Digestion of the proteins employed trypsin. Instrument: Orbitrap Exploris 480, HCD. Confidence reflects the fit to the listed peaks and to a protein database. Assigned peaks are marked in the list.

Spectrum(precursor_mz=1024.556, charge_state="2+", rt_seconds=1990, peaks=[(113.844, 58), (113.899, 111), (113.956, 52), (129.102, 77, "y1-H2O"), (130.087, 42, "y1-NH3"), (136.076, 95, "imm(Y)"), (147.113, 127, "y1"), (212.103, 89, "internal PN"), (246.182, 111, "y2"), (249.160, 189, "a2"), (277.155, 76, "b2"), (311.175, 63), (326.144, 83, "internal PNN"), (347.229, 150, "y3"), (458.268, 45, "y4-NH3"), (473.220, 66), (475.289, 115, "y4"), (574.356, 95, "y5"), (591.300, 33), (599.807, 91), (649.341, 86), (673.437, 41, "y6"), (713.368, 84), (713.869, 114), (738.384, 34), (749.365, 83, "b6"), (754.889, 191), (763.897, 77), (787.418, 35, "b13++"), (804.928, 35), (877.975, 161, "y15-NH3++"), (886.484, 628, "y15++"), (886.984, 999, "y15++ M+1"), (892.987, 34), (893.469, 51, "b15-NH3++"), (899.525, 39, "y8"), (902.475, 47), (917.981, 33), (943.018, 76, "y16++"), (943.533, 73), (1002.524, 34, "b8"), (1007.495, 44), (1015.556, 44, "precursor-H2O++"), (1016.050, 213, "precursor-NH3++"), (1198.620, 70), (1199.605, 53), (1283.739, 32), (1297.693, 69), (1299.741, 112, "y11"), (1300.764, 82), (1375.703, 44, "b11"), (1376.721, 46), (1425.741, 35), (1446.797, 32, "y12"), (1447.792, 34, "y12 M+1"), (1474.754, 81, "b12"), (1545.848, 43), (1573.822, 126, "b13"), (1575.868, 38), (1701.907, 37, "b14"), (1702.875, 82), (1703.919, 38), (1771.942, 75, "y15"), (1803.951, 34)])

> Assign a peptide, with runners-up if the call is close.
* YLPNNFPRFPEVVQTVK [0.99]

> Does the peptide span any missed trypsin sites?
1, C-terminal to R8.

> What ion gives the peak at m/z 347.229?
The peak at m/z 347.229 is the ion y3, which here means the last 3 residues (TVK), charge 1+.

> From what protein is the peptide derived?
Dissimilatory sulfite reductase beta subunit (SAMN02745219_00873, A0A1M6DA33, Desulfofundulus thermosubterraneus), residues 305 to 321.

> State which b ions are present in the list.
b2, b6, b8, b11, b12, b13 and b14.